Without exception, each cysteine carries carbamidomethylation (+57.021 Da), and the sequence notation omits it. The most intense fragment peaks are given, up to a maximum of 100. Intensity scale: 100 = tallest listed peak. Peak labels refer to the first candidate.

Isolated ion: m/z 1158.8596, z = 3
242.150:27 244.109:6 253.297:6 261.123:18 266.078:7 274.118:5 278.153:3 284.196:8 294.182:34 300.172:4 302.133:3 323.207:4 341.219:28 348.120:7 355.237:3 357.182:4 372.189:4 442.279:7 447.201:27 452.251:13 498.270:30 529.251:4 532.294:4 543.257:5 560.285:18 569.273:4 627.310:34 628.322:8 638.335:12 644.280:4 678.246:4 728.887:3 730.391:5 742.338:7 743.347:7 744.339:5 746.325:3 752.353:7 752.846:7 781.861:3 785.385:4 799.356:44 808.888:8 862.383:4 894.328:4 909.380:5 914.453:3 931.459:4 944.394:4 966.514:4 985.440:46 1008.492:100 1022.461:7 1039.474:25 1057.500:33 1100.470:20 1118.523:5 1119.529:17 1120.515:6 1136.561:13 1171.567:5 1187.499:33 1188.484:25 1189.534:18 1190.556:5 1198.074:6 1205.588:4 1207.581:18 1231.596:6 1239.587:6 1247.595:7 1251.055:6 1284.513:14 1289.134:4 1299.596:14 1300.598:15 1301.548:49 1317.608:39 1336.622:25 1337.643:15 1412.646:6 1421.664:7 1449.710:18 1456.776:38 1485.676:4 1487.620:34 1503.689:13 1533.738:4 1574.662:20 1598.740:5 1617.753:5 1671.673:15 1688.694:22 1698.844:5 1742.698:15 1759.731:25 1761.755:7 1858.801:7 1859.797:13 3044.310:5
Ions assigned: y2 +FK 294.182, y4 +GF 498.270, y5 +E 627.310, y6 +D 742.338, y7 +G 799.356, y8 +W 985.440, y9 +D 1100.470, y10 +S 1187.499, y11 +N 1301.548, y12 +W 1487.620, y13 +S 1574.662, y14 +N 1688.694, y15 +A 1759.731, y16 +V 1858.801, b3 +ILG 284.196, b7 785.385, b10 +NGT 1057.500, b12 +PY 1317.608, b13 +W 1503.689, y11-NH3 1284.513, y14-NH3 1671.673, y15-NH3 1742.698, y21-H2O 2+ 1251.055, b6-H2O 638.335, b10-H2O 1039.474, b12-H2O 1299.596, b13-H2O 1485.676, GW internal 244.109, PY internal 261.123, SW internal 274.118, WL internal 300.172, VANS internal 372.189, PYW internal 447.201, PYWL internal 560.285, PYWLVA internal 730.391, b12-H2O iso1 1300.598, y16 iso1 1859.797
Proposed peptides:
1. ILGWGEENGTPYWLVANSWNSDWGDEGFFK: secure
Modifications: none
Theoretical neutral mass: 3473.5629 Da
Backbone bonds with an ion: 19 of 29
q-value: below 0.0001
From protein: Peptidase C1A papain C-terminal domain-containing protein (NEMVEDRAFT_v1g191860, A7SNX0)
Organism: Nematostella vectensis
Observed mass: 3473.557 Da

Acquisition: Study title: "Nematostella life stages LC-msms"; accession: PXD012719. The sample is from Nematostella vectensis. The protein sample was treated with trypsin for digestion. Precursors were fragmented using HCD; instrument: Q Exactive.